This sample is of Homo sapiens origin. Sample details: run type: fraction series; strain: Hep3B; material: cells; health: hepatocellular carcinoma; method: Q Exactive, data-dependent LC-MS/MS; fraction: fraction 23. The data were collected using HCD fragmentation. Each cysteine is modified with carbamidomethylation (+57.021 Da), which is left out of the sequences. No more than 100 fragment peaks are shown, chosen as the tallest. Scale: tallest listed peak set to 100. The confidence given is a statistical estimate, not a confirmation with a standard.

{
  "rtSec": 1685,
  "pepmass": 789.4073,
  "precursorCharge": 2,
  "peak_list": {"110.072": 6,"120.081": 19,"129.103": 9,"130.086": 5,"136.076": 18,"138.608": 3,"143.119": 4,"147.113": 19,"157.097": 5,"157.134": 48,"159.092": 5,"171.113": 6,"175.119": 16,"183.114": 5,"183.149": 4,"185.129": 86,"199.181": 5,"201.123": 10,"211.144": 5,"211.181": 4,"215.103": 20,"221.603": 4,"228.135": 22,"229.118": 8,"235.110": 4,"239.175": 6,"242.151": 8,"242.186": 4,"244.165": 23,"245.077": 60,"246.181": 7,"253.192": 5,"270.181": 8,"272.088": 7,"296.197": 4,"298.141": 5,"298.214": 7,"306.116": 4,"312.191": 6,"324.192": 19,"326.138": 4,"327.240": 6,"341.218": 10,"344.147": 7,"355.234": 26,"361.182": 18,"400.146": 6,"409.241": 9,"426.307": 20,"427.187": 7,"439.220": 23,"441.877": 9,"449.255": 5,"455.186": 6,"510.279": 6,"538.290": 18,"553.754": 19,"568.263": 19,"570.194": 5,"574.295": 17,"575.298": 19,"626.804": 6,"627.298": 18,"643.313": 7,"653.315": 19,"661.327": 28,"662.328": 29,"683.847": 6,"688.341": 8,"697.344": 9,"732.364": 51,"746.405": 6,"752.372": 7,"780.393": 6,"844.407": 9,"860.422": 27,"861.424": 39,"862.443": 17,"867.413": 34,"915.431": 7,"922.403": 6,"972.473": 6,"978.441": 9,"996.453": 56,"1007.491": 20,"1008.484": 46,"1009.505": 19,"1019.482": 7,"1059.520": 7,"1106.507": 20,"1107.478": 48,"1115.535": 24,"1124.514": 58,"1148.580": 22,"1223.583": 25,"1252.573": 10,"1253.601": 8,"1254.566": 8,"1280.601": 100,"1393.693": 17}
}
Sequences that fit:
  ALLGVQEDVDEYVK, 0.99
Modifications: none
Calculated mass: 1576.7985 Da
Matched intensity: 51%
Source protein: Reticulocalbin-2 (RCN2, Q14257)
Location: 43-56
Observed mass: 1576.800 Da
Stretches of unproven order: A1-L2, D8-V9
Explained peaks:
147.113,y1
246.181,y2
409.241,y3
538.290,y4
653.315,y5
867.413,y7
996.453,y8
1124.514,y9
1223.583,y10
1280.601,y11
1393.693,y12
697.344,y12 2+
185.129,b2
298.214,b3
355.234,b4
129.103,y1-H2O
130.086,y1-NH3
978.441,y8-H2O
1106.507,y9-H2O
1107.478,y9-NH3
553.754,y9-H2O 2+
688.341,y12-H2O 2+
157.134,a2
327.240,a4
780.393,precursor-H2O 2+
143.119,int LG-CO
157.097,int GV
171.113,int LG
215.103,int DV
228.135,int VQ
245.077,int ED
270.181,int LGV
326.138,int EDV-H2O
344.147,int EDV
136.076,imm Y